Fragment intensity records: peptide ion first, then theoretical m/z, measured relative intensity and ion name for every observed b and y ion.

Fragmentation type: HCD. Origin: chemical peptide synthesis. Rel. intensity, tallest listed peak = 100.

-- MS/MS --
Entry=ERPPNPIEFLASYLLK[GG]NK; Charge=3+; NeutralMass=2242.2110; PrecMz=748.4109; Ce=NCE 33
- 147.113|7.0 <y1>
- 261.156|27.0 <y2>
- 286.151|8.0 <b2>
- 297.653|7.0 <b5++>
- 346.180|42.0 <b6++>
- 402.722|24.0 <b7++>
- 446.766|3.0 <y6++>
- 467.243|59.0 <b8++>
- 490.282|3.0 <y7++>
- 503.294|58.0 <y3>
- 540.777|90.0 <b9++>
- 594.299|88.0 <b5>
- 597.319|41.0 <b10++>
- 616.378|66.0 <y4>
- 632.838|17.0 <b11++>
- 676.354|6.0 <b12++>
- 729.462|58.0 <y5>
- 804.436|28.0 <b7>
- 814.428|3.0 <b14++>
- 892.525|44.0 <y6>
- 933.479|89.0 <b8>
- 979.557|86.0 <y7>
- 1050.594|100.0 <y8>
- 1080.547|69.0 <b9>
- 1163.678|18.0 <y9>
- 1193.631|14.0 <b10>
- 1264.668|12.0 <b11>
- 1310.747|14.0 <y10>
- 1351.700|8.0 <b12>
- 1439.789|20.0 <y11>

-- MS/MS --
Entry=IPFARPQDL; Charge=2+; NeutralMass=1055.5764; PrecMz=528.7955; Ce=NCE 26
- 132.102|1.0 <y1>
- 211.144|5.0 <b2>
- 247.129|1.0 <y2>
- 423.727|1.0 <y7++>
- 463.248|3.0 <b8++>
- 472.253|100.0 <y8++>
- 585.351|1.0 <b5>
- 628.341|2.0 <y5>
- 699.378|10.0 <y6>
- 846.447|21.0 <y7>
- 943.500|15.0 <y8>

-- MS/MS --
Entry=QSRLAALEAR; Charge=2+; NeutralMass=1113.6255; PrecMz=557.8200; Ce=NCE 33
- 175.119|42.0 <y1>
- 216.098|2.0 <b2>
- 246.156|100.0 <y2>
- 314.182|1.0 <b6++>
- 372.199|5.0 <b3>
- 375.199|8.0 <y3>
- 435.246|4.0 <b8++>
- 450.275|3.0 <y8++>
- 485.283|1.0 <b4>
- 488.283|4.0 <y4>
- 493.791|4.0 <y9++>
- 556.320|2.0 <b5>
- 559.320|14.0 <y5>
- 627.357|8.0 <b6>
- 630.357|16.0 <y6>
- 740.441|10.0 <b7>
- 743.441|13.0 <y7>
- 869.484|64.0 <b8>
- 940.521|10.0 <b9>

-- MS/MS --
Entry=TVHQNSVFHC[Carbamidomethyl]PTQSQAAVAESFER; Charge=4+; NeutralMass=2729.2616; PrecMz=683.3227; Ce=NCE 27
- 175.119|7.0 <y1>
- 226.119|2.0 <y3++>
- 304.162|4.0 <y2>
- 334.156|3.0 <y5++>
- 338.182|4.0 <b3>
- 369.674|2.0 <y6++>
- 383.696|1.0 <b7++>
- 419.209|6.0 <y7++>
- 451.230|8.0 <y3>
- 466.241|2.0 <b4>
- 470.219|3.0 <b12+++>
- 512.905|5.0 <b13+++>
- 538.262|30.0 <y4>
- 541.916|18.0 <b14+++>
- 580.284|2.0 <b5>
- 584.602|8.0 <b15+++>
- 605.775|5.0 <b10++>
- 608.281|42.0 <b16+++>
- 631.960|8.0 <b17+++>
- 667.316|49.0 <b6>
- 704.825|18.0 <b12++>
- 738.342|100.0 <y6>
- 766.384|2.0 <b7>
- 768.854|33.0 <b13++>
- 812.370|20.0 <b14++>
- 837.410|49.0 <y7>
- 876.400|25.0 <b15++>
- 908.447|28.0 <y8>
- 911.918|44.0 <b16++>
- 947.437|57.0 <b17++>
- 979.484|19.0 <y9>
- 996.971|7.0 <b18++>
- 1032.489|2.0 <b19++>
- 1050.512|1.0 <b9>
- 1107.543|2.0 <y10>
- 1140.527|1.0 <b21++>
- 1194.575|2.0 <y11>
- 1210.542|3.0 <b10>

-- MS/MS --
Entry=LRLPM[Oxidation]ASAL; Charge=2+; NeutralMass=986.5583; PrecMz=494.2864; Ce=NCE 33
- 132.102|100.0 <y1>
- 203.139|68.0 <y2>
- 240.668|20.0 <b4++>
- 270.192|22.0 <b2>
- 290.171|5.0 <y3>
- 314.186|78.0 <b5++>
- 349.705|21.0 <b6++>
- 383.277|35.0 <b3>
- 393.221|29.0 <b7++>
- 428.739|11.0 <b8++>
- 480.329|3.0 <b4>
- 605.296|4.0 <y6>
- 627.365|58.0 <b5>
- 698.402|46.0 <b6>
- 718.380|2.0 <y7>
- 785.434|74.0 <b7>
- 856.471|81.0 <b8>
- 874.482|3.0 <y8>

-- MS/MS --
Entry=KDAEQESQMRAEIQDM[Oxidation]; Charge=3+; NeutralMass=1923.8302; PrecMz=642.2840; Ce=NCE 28
- 166.053|83.0 <y1>
- 244.129|11.0 <b2>
- 281.080|74.0 <y2>
- 315.166|3.0 <b3>
- 351.159|3.0 <b6++>
- 394.675|1.0 <b7++>
- 409.139|8.0 <y3>
- 444.209|3.0 <b4>
- 522.223|3.0 <y4>
- 572.267|4.0 <b5>
- 602.275|6.0 <b10++>
- 637.793|7.0 <b11++>
- 701.310|6.0 <b6>
- 702.315|69.0 <b12++>
- 722.303|1.0 <y6>
- 758.857|66.0 <b13++>
- 788.342|3.0 <b7>
- 822.886|100.0 <b14++>
- 880.399|70.0 <b15++>
- 916.401|2.0 <b8>
- 1009.444|3.0 <y8>
- 1203.542|1.0 <b10>